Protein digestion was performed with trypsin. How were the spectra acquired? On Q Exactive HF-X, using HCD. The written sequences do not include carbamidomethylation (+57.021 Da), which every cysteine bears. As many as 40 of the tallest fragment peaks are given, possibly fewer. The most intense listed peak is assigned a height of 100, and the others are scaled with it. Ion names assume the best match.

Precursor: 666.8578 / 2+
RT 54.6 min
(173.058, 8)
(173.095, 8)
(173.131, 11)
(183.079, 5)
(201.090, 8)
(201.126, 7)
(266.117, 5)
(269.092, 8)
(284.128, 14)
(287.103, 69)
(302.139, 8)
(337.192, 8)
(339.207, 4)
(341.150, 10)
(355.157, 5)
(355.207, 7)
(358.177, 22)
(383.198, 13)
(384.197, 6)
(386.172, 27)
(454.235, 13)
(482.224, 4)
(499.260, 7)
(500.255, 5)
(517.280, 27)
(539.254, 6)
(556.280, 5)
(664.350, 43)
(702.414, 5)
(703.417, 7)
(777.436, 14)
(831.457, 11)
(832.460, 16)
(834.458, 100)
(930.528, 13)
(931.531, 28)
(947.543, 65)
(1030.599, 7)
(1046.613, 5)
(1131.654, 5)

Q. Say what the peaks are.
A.
- 173.058: b2
- 269.092: b3-H2O
- 287.103: b3
- 358.177: a4
- 386.172: b4
- 499.260: b5
- 500.255: y5-NH3
- 517.280: y5
- 539.254: b6-NH3
- 556.280: b6
- 664.350: y6
- 777.436: y7
- 834.458: y8
- 947.543: y9
- 1046.613: y10

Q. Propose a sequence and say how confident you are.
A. DGNVLGIFPSGTR
Reliability: secure

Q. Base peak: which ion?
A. The ion y8 gives the peak at m/z 834.458; it corresponds to the last 8 residues (GIFPSGTR), charge 1+.

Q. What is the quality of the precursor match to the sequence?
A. The calculated m/z is 666.8490, so the error is +13.3 ppm.